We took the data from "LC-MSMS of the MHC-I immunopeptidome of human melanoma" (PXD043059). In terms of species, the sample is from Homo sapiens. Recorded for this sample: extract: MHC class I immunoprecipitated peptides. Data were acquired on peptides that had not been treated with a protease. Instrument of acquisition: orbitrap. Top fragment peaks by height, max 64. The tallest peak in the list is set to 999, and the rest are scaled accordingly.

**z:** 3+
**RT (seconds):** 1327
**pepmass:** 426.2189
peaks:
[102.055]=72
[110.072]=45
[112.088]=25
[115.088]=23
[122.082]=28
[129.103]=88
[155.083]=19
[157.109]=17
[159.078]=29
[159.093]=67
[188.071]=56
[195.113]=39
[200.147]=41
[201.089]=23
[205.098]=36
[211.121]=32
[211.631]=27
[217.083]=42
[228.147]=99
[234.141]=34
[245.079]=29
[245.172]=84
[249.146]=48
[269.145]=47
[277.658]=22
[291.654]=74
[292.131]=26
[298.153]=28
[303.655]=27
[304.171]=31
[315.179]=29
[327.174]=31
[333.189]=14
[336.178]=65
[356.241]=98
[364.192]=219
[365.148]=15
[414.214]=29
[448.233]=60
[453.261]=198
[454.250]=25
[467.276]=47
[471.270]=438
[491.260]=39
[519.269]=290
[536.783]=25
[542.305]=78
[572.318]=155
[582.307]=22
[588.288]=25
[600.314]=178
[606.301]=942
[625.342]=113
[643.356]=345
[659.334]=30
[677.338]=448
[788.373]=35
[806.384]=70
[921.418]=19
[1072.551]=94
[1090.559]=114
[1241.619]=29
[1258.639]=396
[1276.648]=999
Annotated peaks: 205.098 is y1, 292.131 is y2, 448.233 is y3, 519.269 is y4, 606.301 is y5, 303.655 is y5^2, 677.338 is y6, 806.384 is y7, 921.418 is y8, 228.147 is b2, 356.241 is b3, 471.270 is b4, 600.314 is b5, 336.178 is b6^2, 1072.551 is b10, 536.783 is b10^2, 588.288 is y5-H2O, 659.334 is y6-H2O, 788.373 is y7-H2O, 211.121 is b2-NH3, 453.261 is b4-H2O, 454.250 is b4-NH3, 582.307 is b5-H2O, 291.654 is b5-H2O^2, 327.174 is b6-H2O^2, 572.318 is a5, 1276.648 is precursor, 159.078 is AS internal, 201.089 is EA internal, 217.083 is DE-CO internal, 245.079 is DE internal, 315.179 is SAR internal, 102.055 is imm. E, 112.088 is imm. R-NH3, 159.093 is imm. W
Leading candidate: RAKDEASARSW
Confidence: 99%
Mods: none
Matched intensity: 70%
Bond coverage: 9 of 10
Protein's organism: Homo sapiens
Order taken from the database: R1-A2